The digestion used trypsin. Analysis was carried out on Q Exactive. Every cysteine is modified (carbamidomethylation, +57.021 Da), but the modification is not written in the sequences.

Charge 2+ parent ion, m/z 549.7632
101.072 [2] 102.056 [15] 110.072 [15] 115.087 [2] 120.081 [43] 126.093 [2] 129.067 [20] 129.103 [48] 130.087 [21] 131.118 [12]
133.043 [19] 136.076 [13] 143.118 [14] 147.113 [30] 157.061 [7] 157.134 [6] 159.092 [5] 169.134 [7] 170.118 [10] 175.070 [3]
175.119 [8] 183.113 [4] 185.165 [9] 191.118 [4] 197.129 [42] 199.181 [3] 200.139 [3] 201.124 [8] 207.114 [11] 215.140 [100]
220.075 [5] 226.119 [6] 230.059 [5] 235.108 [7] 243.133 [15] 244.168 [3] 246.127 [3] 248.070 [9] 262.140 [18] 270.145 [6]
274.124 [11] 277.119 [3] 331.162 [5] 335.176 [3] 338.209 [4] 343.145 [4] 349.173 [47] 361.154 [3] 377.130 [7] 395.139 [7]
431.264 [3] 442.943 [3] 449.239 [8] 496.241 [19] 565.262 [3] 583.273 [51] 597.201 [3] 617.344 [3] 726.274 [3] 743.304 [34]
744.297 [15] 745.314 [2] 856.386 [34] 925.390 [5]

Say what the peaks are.
y1+ +K at 147.11, y2+ +D at 262.14, y3+ +S at 349.17, y4+ +F at 496.24, y5+ +S at 583.27, y6+ +C at 743.30, y7+ +L at 856.39, b2+ +EI at 243.13, y1-H2O+ at 129.10, y1-NH3+ at 130.09, y3-H2O+ at 331.16, y5-H2O+ at 565.26, y6-NH3+ at 726.27, b3-H2O+ at 338.21, a1+ at 102.06, a2+ at 215.14, int(SF-CO) at 207.11, int(CS-CO) at 220.08, int(CS-H2O) at 230.06, int(SF) at 235.11, int(LC-CO) at 246.13, int(CS) at 248.07, int(LC) at 274.12, int(LCS-H2O) at 343.15, int(LCS) at 361.15, int(CSF-H2O) at 377.13, int(CSF) at 395.14, immonium F at 120.08, immonium C(cam) at 133.04

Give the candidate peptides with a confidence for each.
EILCSFSDK
How sure: confident, 99%

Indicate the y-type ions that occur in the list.
y1, y2, y3, y4, y5, y6 and y7.

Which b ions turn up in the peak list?
b2.

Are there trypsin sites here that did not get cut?
No.

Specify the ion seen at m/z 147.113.
Ion y1+ is the peak at m/z 147.113: the last residue (K), charge 1+.